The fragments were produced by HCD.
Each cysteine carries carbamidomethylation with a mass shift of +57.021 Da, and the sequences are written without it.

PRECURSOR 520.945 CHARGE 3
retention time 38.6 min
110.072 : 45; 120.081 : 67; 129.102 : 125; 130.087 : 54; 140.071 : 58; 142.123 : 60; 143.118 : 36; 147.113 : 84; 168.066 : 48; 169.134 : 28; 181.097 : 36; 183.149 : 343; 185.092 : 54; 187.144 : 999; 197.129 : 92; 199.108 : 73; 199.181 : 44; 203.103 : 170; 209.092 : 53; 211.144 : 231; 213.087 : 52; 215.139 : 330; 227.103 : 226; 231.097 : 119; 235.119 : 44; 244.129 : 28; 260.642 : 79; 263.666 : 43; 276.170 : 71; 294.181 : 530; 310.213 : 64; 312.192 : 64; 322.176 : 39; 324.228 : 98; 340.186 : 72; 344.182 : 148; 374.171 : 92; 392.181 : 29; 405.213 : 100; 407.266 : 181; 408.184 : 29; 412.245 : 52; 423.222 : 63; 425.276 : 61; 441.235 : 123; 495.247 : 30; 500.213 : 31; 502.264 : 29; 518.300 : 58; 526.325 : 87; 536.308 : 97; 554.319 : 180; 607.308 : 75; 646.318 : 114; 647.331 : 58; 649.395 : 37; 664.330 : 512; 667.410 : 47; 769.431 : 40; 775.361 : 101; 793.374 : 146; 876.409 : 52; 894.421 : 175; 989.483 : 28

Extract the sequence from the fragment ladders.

The uncharged mass of the precursor at m/z 520.945 (3+) is 1559.813 Da.

In the y series, reading runs from the C-terminus and begins at water plus a proton (19.018):
y1 147.113: +128.095 = K
y2 294.181: +147.068 = F
y3 423.222: +129.041 = E
y5 607.308: +184.086 = tentatively P + S, order unknown
y6 664.330: +57.022 = G
y7 793.374: +129.044 = E
y8 894.421: +101.047 = T
End of the y ladder to MH+: 666.40 = residues left unassigned

Beginning at a proton (1.007), read the b ions from the N-terminus:
b2 215.139: +214.132 = tentatively L/I + T, order unknown
b3 344.182: +129.043 = E
b4 441.235: +97.053 = P
b5 554.319: +113.084 = L/I
b6 667.410: +113.091 = L/I

So far the sequence reads <214.132>EPLLTEG<184.086>EFK, with masses in place of the unread parts. Any L could be I.

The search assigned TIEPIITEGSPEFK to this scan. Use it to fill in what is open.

Gap 214.132 -> TI (214.132)
Gap 184.086 -> SP (184.085)
Whole peptide: calculated 1559.808 Da, measured 1559.813.

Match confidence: 99%
Assignments: a2 at 187.144, y2 at 294.181, y6 at 664.330, internal PI-CO at 183.149, b2 at 215.139, internal PI at 211.144, internal EP at 227.103, b5 at 554.319, y8 at 894.421, internal TE-CO at 203.103, b3 at 344.182, y7 at 793.374, y1-H2O at 129.102, b4 at 441.235, internal TE at 231.097, y6-H2O at 646.318, y7-H2O at 775.361, y3-H2O at 405.213, internal PII at 324.228, b5-H2O at 536.308, internal PEF at 374.171, b2-H2O at 197.129, a5 at 526.325, y1 at 147.113, y4^2 at 260.642, y5 at 607.308, internal EP-CO at 199.108, internal IEP at 340.186, y2-H2O at 276.170, Imm-F at 120.081, y3 at 423.222, internal PIIT at 425.276, y1-NH3 at 130.087, internal SP at 185.092, internal EP-H2O at 209.092, internal TE-H2O at 213.087, y8-H2O at 876.409, b6 at 667.410, internal IEP-H2O at 322.176, b6-H2O at 649.395, y9-H2O^2 at 495.247, y4-H2O at 502.264